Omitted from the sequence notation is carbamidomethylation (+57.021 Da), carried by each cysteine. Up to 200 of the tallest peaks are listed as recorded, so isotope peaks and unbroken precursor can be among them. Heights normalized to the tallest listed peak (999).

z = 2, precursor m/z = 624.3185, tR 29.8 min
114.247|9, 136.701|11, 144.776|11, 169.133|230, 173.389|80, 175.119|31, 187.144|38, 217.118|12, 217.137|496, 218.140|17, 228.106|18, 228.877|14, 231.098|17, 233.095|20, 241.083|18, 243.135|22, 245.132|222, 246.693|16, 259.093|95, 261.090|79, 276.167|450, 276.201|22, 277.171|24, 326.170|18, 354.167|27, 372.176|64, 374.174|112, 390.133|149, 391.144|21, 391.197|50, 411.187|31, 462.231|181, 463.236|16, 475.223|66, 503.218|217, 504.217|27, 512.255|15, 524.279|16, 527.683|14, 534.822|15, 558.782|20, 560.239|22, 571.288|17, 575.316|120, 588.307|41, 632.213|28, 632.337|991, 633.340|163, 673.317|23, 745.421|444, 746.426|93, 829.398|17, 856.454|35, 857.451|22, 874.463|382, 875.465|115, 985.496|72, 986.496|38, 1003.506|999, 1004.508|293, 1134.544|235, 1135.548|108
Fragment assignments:
175.119  y1
276.167  y2
391.197  y3
462.231  y4
575.316  y5
632.337  y6
745.421  y7
874.463  y8
1003.506  y9
1134.544  y10
245.132  b2
374.174  b3
503.218  b4
673.317  b6
856.454  y8-H2O
985.496  y9-H2O
217.137  a2
475.223  a4
231.098  int. EE-CO
233.095  int. ME-CO
241.083  int. EE-H2O
243.135  int. EI
259.093  int. EE
261.090  int. ME
354.167  int. EEI-H2O
372.176  int. EEI
390.133  int. MEE
218.140  a2 13C
277.171  y2 13C
463.236  y4 13C
504.217  b4 13C
633.340  y6 13C
746.426  y7 13C
857.451  y8-H2O 13C
875.465  y8 13C
986.496  y9-H2O 13C
1004.508  y9 13C
1135.548  y10 13C
Top candidate: IMEEIGIADTR
Estimated probability: 0.99
Mods: none
Monoisotopic mass: 1246.6227 Da
Precursor error: -0.2 ppm
Share of listed intensity explained: 90%
Bond coverage: 10 of 10
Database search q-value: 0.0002
Source protein: Integration host factor-like helix-two turn-helix domain-containing protein (FEAC_19520, A0A0D8FVS0)
Taxon: Ferrimicrobium acidiphilum
Neutral mass: 1246.622 Da
Order taken from the database: none

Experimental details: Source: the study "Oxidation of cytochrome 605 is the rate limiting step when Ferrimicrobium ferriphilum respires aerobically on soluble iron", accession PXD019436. Sample organism: Ferrimicrobium acidiphilum DSM 19497. The protease here was trypsin. Measured on Orbitrap Fusion (HCD).